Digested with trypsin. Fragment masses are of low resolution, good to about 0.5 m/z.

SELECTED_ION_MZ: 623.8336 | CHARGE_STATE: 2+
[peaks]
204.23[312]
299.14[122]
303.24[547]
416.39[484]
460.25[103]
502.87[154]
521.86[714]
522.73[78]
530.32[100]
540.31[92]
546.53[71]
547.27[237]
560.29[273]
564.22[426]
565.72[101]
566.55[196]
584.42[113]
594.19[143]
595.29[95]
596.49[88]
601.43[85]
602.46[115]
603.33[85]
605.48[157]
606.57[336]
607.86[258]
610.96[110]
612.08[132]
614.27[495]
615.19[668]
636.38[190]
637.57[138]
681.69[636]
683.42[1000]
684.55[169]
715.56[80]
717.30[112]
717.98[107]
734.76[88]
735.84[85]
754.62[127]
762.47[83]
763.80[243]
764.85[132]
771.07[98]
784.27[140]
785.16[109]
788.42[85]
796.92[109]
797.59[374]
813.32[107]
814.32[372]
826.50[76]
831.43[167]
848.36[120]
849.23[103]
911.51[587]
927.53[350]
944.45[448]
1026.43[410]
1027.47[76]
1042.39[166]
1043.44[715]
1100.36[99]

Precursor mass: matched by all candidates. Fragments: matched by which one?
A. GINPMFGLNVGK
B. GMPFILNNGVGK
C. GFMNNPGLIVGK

C fits best. Looking at matched b and y ions, we get 9 for A, 8 for B and 15 for C.

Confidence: 99%
Peak labels: 204.23 -> y2, 303.24 -> y3, 416.39 -> y4, 521.86 -> y10(2+), 547.27 -> b5-NH3, 564.22 -> b5, 615.19 -> precursor-H2O(2+), 683.42 -> y7, 684.55 -> y7 13C, 797.59 -> y8, 813.32 -> b8-H2O, 814.32 -> b8-NH3, 831.43 -> b8, 911.51 -> y9, 944.45 -> b9, 1043.44 -> b10